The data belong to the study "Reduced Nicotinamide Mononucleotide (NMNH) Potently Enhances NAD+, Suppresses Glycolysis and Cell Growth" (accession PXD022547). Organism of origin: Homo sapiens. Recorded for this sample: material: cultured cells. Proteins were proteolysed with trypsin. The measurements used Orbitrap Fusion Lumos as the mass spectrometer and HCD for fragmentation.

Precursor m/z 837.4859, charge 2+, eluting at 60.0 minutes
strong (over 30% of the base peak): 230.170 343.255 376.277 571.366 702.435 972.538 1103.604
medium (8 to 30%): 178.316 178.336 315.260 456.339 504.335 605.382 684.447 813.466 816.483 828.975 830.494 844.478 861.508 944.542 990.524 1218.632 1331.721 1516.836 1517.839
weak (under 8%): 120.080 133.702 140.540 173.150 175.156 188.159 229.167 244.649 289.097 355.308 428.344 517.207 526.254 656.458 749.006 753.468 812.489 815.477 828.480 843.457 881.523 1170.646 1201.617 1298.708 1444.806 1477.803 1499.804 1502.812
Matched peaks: [(376.277, "y1"), (504.335, "y2"), (605.382, "y3"), (702.435, "y4"), (830.494, "y5"), (990.524, "y6"), (1103.604, "y7"), (1218.632, "y8"), (1331.721, "y9"), (343.255, "b1"), (456.339, "b2"), (571.366, "b3"), (684.447, "b4"), (844.478, "b5"), (972.538, "b6"), (1170.646, "b8"), (1298.708, "b9"), (812.489, "y5-H2O"), (813.466, "y5-NH3"), (1201.617, "y8-NH3"), (315.260, "a1"), (428.344, "a2"), (656.458, "a4"), (816.483, "a5"), (944.542, "a6"), (828.480, "prec-H2O^2+"), (828.975, "prec-NH3^2+"), (289.097, "int. C(+57.02)Q"), (517.207, "int. DLC(+57.02)Q"), (230.170, "cleaved tag")]
Likeliest peptide: (+229.16)-LIDLC(+57.02)QPTQK(+229.16)
Chance of being right: 99%
Formula: C68[13C]8H130N16[15N]2O21S
Monoisotopic mass: 1672.9588 Da
Mass error: -0.9 ppm
Matched intensity: 84%
Bond coverage: 9 of 9
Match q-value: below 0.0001
Protein match: Structural maintenance of chromosomes protein 1A (SMC1A, Q14683)
Taxon: Homo sapiens
Observed mass: 1672.957 Da
Residues whose order the peaks leave open: none